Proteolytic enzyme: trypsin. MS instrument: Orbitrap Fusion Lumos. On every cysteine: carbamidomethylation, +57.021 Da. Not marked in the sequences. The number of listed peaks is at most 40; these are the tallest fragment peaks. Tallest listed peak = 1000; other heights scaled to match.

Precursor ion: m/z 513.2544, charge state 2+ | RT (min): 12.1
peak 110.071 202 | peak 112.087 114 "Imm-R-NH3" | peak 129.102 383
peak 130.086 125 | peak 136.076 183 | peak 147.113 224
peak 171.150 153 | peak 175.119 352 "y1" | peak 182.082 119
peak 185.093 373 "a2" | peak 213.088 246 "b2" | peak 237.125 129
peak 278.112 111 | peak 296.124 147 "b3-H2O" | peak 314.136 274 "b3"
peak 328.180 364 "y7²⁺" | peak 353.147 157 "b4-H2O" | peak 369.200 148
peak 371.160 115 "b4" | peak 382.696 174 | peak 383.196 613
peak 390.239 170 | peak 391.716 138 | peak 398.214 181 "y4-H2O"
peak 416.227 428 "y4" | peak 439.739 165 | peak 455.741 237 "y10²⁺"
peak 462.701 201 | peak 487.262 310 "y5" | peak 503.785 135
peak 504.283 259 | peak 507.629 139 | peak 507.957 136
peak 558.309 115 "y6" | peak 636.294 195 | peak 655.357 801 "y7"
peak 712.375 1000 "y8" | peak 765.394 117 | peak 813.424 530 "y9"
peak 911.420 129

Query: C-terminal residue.
Arginine [R].

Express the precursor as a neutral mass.
The calculation (m/z − 1.00728) × 2 returns 1024.494 Da.

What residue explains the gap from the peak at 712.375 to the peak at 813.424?
A residue mass of 101.048, that of threonine (T), matches the observed gap of 101.049.

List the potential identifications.
DPTGPAAGPSR [99%]

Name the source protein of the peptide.
Ferritin, mitochondrial (FTMT, Q8N4E7), residues 57 to 67.

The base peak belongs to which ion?
That peak, m/z 712.375, is y8: the last 8 residues (GPAAGPSR), charge 1+.

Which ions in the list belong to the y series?
y1, y4, y5, y6, y7, y8, y9 and y10.